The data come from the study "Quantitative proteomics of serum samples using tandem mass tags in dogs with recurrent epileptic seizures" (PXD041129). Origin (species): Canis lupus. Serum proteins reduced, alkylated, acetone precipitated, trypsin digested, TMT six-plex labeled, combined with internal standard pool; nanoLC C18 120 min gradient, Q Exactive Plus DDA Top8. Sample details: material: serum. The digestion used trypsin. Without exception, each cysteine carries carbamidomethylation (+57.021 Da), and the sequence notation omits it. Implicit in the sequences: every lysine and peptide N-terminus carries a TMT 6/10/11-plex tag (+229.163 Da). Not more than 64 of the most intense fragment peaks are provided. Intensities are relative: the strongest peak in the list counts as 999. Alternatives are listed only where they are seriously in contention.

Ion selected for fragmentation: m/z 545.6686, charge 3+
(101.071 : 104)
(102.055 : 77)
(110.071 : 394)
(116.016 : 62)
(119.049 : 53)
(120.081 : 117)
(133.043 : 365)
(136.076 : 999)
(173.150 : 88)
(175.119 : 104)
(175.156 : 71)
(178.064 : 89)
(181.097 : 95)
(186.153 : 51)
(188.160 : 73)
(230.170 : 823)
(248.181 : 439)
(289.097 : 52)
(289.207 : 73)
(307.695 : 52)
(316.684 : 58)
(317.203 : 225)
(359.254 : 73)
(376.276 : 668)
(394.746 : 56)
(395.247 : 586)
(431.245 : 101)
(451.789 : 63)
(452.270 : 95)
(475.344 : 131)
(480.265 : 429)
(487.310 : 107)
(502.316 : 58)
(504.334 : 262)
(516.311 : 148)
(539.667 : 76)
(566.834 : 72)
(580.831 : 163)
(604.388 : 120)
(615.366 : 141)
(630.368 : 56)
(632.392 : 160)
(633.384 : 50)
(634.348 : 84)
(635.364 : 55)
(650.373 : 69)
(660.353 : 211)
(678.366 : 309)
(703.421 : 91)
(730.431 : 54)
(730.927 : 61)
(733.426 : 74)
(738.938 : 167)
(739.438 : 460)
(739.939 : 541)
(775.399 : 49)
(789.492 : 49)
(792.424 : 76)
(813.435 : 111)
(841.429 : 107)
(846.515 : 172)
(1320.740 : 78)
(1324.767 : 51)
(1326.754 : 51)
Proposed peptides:
1. SKDLEEVK - 99%
PTMs: only the fixed ones
Calculated monoisotopic mass: 1633.9859 Da
Mass error: -1.2 ppm
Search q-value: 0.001
Species: Canis lupus
Specificity: one end was not made by the enzyme
Peaks accounted for:
(101.071 : 104) none
(102.055 : 77) imm E
(110.071 : 394) none
(116.016 : 62) none
(119.049 : 53) none
(120.081 : 117) none
(133.043 : 365) none
(136.076 : 999) none
(173.150 : 88) none
(175.119 : 104) none
(175.156 : 71) none
(178.064 : 89) none
(181.097 : 95) none
(186.153 : 51) none
(188.160 : 73) none
(230.170 : 823) intact tag
(248.181 : 439) none
(289.097 : 52) none
(289.207 : 73) a1
(307.695 : 52) none
(316.684 : 58) none
(317.203 : 225) b1
(359.254 : 73) y1-17
(376.276 : 668) y1
(394.746 : 56) none
(395.247 : 586) b3^2
(431.245 : 101) none
(451.789 : 63) b4^2
(452.270 : 95) none
(475.344 : 131) y2
(480.265 : 429) none
(487.310 : 107) none
(502.316 : 58) none
(504.334 : 262) none
(516.311 : 148) b5^2
(539.667 : 76) parent-18^3
(566.834 : 72) none
(580.831 : 163) b6^2
(604.388 : 120) y3
(615.366 : 141) none
(630.368 : 56) b7^2
(632.392 : 160) none
(633.384 : 50) none
(634.348 : 84) none
(635.364 : 55) none
(650.373 : 69) none
(660.353 : 211) none
(678.366 : 309) none
(703.421 : 91) none
(730.431 : 54) none
(730.927 : 61) none
(733.426 : 74) y4
(738.938 : 167) none
(739.438 : 460) none
(739.939 : 541) none
(775.399 : 49) none
(789.492 : 49) b3
(792.424 : 76) none
(813.435 : 111) none
(841.429 : 107) none
(846.515 : 172) y5
(1320.740 : 78) none
(1324.767 : 51) none
(1326.754 : 51) none